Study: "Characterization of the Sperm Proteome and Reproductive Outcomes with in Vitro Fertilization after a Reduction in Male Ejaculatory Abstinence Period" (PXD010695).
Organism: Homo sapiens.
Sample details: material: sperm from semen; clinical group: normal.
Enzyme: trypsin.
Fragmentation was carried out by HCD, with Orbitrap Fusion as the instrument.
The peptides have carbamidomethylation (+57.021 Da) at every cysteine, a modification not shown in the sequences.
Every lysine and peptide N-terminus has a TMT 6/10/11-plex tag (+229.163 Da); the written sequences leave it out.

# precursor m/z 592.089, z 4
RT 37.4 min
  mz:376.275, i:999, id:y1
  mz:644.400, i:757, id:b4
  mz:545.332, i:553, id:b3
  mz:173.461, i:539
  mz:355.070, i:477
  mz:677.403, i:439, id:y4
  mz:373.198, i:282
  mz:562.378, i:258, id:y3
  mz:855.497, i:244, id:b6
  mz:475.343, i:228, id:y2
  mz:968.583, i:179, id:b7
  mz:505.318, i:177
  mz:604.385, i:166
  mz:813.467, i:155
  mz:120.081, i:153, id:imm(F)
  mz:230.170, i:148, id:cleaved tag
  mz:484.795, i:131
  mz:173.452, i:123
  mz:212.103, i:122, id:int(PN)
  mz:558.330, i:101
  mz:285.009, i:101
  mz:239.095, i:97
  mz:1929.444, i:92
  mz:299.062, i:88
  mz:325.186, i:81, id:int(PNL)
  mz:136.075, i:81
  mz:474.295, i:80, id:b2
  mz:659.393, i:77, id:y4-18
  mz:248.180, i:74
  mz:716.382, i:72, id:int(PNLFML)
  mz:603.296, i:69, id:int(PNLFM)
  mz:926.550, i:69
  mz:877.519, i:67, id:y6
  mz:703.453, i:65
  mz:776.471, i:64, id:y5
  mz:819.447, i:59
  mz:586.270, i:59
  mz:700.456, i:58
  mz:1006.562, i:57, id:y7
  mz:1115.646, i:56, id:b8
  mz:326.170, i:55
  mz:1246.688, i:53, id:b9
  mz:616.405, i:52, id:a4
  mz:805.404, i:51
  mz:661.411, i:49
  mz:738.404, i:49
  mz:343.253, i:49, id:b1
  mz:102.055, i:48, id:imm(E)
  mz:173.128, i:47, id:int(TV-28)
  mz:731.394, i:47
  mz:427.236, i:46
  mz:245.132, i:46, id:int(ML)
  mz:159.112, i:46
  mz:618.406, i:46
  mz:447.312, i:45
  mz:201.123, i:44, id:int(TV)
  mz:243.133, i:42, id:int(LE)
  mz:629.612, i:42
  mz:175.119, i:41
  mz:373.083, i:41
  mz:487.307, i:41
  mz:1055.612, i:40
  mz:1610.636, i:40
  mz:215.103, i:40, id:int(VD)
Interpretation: LMAVPNLFMLETVDSVK (0.99)
Calculated mass: 2364.3203 Da
Backbone bonds with an ion: 15 of 16
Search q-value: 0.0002
Protein match: Pyridoxal phosphate homeostasis protein (PLPBP, O94903)
Residues: 105-121
Neutral mass: 2364.327 Da
Residues whose order the peaks leave open: P5-N6